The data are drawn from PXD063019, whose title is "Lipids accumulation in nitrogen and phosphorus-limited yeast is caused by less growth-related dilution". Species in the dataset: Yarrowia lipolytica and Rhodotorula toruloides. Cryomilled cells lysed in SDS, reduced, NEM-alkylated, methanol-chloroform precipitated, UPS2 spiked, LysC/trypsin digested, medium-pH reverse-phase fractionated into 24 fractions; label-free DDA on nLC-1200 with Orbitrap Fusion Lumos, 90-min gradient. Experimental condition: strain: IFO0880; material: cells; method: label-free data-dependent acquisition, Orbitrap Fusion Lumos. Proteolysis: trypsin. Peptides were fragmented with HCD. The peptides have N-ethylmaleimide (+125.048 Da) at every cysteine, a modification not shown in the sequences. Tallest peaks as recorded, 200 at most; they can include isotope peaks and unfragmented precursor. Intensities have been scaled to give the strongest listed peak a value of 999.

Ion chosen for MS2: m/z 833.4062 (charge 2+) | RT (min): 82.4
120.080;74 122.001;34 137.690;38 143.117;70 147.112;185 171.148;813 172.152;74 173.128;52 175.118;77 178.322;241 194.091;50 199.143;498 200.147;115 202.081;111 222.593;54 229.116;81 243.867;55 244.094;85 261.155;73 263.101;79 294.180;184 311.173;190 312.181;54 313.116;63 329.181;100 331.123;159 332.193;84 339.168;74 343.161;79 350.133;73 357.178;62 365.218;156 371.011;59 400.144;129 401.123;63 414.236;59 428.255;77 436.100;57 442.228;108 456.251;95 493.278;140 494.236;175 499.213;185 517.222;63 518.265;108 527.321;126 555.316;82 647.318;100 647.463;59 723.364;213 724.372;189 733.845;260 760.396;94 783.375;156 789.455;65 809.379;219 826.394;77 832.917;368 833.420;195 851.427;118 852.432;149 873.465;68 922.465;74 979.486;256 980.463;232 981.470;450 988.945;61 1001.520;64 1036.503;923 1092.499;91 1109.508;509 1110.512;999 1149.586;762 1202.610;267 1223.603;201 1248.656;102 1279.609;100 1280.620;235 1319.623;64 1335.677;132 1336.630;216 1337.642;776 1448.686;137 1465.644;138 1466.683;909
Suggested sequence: SNESVLGGLTVDFGDR
Est. probability: 99%
Mods: none
Elemental formula: C70H112N20O27
Theoretical neutral mass: 1664.8006 Da
Explained intensity: 24%
Residues whose order the peaks leave open: S1-N2, T10-D12, G14-D15
Marked peaks: imm. F (120.080), y(1) (175.118), b(2) (202.081), b(3)-H2O (313.116), int GGLT (329.181), b(3) (331.123), b(4)-H2O (400.144), b(4)-NH3 (401.123), y(4) (494.236), b(5)-H2O (499.213), b(5) (517.222), y(7) (809.379), y(8) (922.465), y(9) (979.486), y(10) (1036.503), y(11) (1149.586), y(12) (1248.656), b(13) (1319.623), y(13) (1335.677)